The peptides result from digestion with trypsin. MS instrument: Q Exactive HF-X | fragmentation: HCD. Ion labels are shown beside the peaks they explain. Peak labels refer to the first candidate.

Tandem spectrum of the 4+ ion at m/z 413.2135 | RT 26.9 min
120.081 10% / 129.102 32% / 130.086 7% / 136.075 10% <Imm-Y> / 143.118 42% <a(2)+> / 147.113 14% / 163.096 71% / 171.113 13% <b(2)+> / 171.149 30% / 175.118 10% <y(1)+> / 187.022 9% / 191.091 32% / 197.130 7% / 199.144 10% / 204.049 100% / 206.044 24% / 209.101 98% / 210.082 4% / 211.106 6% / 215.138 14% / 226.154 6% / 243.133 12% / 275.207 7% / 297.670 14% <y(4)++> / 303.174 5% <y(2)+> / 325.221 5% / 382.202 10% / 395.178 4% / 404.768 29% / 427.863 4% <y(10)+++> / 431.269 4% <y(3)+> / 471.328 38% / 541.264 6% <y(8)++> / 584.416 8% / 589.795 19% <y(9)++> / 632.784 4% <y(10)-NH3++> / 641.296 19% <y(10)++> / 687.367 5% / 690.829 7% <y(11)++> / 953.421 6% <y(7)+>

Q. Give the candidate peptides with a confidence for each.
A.
* AVVVCPKDEDYKQR - 99%